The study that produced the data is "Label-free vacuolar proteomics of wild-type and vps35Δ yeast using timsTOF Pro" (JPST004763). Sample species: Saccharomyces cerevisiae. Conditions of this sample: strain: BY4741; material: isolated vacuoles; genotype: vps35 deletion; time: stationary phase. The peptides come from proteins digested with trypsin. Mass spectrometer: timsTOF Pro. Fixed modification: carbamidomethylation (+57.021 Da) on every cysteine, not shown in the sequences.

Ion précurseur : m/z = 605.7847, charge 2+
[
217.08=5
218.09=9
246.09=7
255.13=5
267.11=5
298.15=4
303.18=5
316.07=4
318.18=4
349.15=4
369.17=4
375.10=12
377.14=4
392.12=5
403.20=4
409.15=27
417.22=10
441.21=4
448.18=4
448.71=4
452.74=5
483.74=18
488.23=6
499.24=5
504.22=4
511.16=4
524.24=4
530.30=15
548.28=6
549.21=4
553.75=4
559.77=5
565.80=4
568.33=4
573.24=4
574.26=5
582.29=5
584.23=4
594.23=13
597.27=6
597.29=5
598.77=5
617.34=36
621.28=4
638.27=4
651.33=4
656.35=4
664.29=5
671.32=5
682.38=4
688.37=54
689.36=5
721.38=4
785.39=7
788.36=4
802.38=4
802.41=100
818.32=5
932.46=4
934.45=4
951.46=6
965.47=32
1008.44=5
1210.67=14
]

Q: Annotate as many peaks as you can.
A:
ion	m/z
y7	802.41
y6	688.37
y5	617.34
y8	965.47
b3	409.15
y4	530.30
b5	594.23
y3	417.22
a2	218.09
y7-NH3	785.39
b2	246.09
precursor-NH3^2	597.27
b3-NH3	392.12
y2	303.18
internal-YNA	349.15

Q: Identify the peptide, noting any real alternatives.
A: NMYNASLNQR (prob. 0.99)

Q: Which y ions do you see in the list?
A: y2, y3, y4, y5, y6, y7 and y8.

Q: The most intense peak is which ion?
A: Identity of m/z 802.41: y7 - the last 7 residues (NASLNQR), charge 1+.